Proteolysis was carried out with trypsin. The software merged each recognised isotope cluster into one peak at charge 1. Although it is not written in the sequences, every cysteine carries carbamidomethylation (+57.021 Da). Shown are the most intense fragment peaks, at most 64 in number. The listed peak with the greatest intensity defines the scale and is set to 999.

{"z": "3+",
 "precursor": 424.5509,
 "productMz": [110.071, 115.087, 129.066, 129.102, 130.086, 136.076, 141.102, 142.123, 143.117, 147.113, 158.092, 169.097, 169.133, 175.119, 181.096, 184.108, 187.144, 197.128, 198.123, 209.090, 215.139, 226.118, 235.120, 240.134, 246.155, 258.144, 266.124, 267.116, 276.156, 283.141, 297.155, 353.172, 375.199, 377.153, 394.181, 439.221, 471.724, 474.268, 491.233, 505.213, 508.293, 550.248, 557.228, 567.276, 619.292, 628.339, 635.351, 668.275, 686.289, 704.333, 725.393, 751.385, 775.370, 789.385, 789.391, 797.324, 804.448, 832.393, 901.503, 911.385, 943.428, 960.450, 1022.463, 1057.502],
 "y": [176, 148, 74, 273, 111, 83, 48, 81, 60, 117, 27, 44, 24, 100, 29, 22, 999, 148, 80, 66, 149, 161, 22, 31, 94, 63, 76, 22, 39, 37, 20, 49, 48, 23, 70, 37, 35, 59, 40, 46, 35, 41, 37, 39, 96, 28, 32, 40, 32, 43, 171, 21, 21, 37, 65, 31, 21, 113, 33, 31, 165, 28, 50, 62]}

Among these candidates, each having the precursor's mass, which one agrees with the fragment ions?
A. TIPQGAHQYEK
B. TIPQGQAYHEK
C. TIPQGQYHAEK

A, which is TIPQGAHQYEK. Looking at matched b and y ions, we get 10 for A, 7 for B and 7 for C.

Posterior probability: 99%
Ions assigned:
110.071 Imm-H
129.066 int. GA
129.102 y1-H2O
130.086 y1-NH3
136.076 Imm-Y
147.113 y1
187.144 a2
197.128 b2-H2O
198.123 int. PQ-CO
215.139 b2
226.118 int. PQ
258.144 y2-H2O
266.124 int. HQ
276.156 y2
283.141 int. PQG
353.172 y9³⁺
394.181 int. QGAH
439.221 y3
471.724 y8-H2O²⁺
491.233 int. PQGAH
550.248 y4-NH3
567.276 y4
619.292 int. PQGAHQ
704.333 y5
775.370 y6
832.393 y7
943.428 y8-NH3
960.450 y8
1057.502 y9